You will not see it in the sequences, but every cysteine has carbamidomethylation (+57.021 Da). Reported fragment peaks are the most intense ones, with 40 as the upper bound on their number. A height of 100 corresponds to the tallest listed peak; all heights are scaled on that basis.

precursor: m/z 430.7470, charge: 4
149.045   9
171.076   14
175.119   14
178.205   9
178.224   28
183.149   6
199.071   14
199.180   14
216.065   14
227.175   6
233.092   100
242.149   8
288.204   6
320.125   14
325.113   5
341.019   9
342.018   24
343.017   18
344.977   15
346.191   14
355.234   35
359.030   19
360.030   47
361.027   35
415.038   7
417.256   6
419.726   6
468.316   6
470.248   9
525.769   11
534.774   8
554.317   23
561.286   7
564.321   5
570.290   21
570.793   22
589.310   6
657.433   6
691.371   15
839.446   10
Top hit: ILQLLAETFHHK(gg)R [0.99]
PTMs: a diglycine remnant of ubiquitin on K12
Molecular formula: C78H126N24O20
Error: +0.5 ppm
Cleavages seen: 11 of 12
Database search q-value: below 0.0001
Protein match: tRNA (34-2'-O)-methyltransferase regulator WDR6 (WDR6, Q9NNW5)
Position in protein: 899-911
Protein's organism: Homo sapiens
Order not shown by the fragments: none
Fragment annotation: 355.234: b3, 554.317: y3, 570.793: y8^2+i, 570.290: y8^2, 691.371: y4, 175.119: y1, 346.191: y4^2, 199.180: a2, 525.769: y7-H2O^2, 470.248: y6^2, 534.774: y7^2, 561.286: y8-H2O^2, 419.726: y5^2, 417.256: y2, 227.175: b2, 468.316: b4

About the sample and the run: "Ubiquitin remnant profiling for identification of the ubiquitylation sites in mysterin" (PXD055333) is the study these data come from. Sample origin: Homo sapiens. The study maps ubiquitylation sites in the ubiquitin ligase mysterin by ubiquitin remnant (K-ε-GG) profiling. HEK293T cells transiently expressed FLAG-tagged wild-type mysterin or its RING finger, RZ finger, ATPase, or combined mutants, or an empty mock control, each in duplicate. Recorded for this sample: strain: HEK293T; material: cells; genotype: mysterin RZ finger mutant (H4509A) overexpression; extract: K-ε-GG ubiquitin remnant peptide enrichment. Digestion enzyme: trypsin. Spectra from Orbitrap Fusion Lumos, fragmentation method HCD.